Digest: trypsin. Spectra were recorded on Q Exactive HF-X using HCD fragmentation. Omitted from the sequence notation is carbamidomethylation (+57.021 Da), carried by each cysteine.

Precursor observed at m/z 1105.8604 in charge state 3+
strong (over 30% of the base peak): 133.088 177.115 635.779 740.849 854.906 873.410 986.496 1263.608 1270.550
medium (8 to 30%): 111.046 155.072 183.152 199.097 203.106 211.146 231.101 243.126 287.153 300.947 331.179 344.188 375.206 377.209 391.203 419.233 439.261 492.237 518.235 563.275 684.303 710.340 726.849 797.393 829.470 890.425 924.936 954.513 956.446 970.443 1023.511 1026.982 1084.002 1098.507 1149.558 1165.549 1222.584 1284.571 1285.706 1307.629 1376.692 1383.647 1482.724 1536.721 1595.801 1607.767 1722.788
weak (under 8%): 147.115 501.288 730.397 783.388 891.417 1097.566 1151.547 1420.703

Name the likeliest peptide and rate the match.
TEIYSHEHTGDPLLDACLNYIYFADTEK (99%)

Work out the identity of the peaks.
873.410 y7, 854.906 b15 2+, 1270.550 b11, 740.849 b13 2+, 1263.608 y10, 635.779 b11 2+, 986.496 y8, 890.425 b16 2+, 231.101 b2, 710.340 y6, 684.303 b12 2+, 970.443 b17 2+, 1149.558 y9, 563.275 y5, 1536.721 y12, 1084.002 b19 2+, 1376.692 y11, 492.237 y4, 797.393 b14 2+, 1165.549 b20 2+, 1722.788 y14, 377.209 y3, 439.261 int. DPLL, 344.188 b3, 391.203 int. LNY, 183.152 int. PL-CO, 1023.511 y17 2+, 211.146 int. PL, 1098.507 b9, 1607.767 y13, 1026.982 b18 2+, 203.106 a2, 147.115 y1, 1151.547 y20-NH3 2+

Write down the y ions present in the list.
y1, y3, y4, y5, y6, y7, y8, y9, y10, y11, y12, y13, y14 and y17.

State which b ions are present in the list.
b2, b3, b9, b11, b12, b13, b14, b15, b16, b17, b18, b19 and b20.